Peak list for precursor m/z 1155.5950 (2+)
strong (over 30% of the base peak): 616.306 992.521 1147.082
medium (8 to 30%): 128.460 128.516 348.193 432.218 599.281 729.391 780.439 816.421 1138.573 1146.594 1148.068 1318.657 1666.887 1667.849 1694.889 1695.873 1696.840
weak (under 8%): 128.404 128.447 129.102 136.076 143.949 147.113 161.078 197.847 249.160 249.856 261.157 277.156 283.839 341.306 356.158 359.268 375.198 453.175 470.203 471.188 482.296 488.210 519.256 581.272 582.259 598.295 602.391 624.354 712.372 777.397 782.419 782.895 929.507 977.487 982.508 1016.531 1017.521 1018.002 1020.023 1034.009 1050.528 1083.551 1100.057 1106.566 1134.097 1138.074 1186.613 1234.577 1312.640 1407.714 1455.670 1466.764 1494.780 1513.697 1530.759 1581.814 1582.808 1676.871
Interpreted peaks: y1 +K (147.113) | y2 +N (261.157) | y3 +N (375.198) | y4 +G (432.218) | y5 +S (519.256) | y6 +P (616.306) | y7 +L (729.391) | y8 +S (816.421) | y9 +L (929.507) | y10 +S (1016.531) | y14 (1318.657) | y16 +PN(+0.98) (1530.759) | y20^2+ (1017.521) | b2 +IY (277.156) | b3 +A (348.193) | b6 +IYR (780.439) | b8 +PN(+0.98) (992.521) | b10 +GG (1106.566) | b14 (1494.780) | b15 +S (1581.814) | b16 +L (1694.889) | y1-H2O (129.102) | y6-H2O (598.295) | y6-NH3 (599.281) | y7-NH3 (712.372) | y12-H2O (1186.613) | y16-NH3 (1513.697) | b15-NH3^2+ (782.895) | b16-H2O (1676.871) | a2 (249.160) | a14 (1466.764) | a16 (1666.887) | prec-H2O^2+ (1146.594) | prec-NH3^2+ (1147.082) | internal PSGN (356.158) | internal PSGNN (470.203) | imm(Y) (136.076) | b15 iso1 (1582.808)
Shortlist:
1. IYAIYRPN(+0.98)GGSTSLSLPSGNNK	99%
Modifications: deamidation on N8
Chemical formula: C101H160N28O34
Error: +4.4 ppm
Explained intensity: 68%
Backbone bonds with an ion: 15 of 21
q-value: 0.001
Protein: Carbohydrate binding family 6 (Celly_3114, F0RDX6)
Residues: 578-599
Protein's organism: Cellulophaga lytica
Neutral mass: 2309.175 Da
Residues whose order the peaks leave open: I1-Y2, I4-R6, P7-N8, S11-T12

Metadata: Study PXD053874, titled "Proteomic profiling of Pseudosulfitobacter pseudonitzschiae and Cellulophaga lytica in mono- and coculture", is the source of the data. The study covers Cellulophaga lytica and Pseudosulfitobacter pseudonitzschiae. Sample conditions: material: cells from agar colonies; medium: RMAR agar (1.2% agar). The proteins were cleaved with trypsin. Instrument: Orbitrap Exploris 480 (fragmentation by HCD).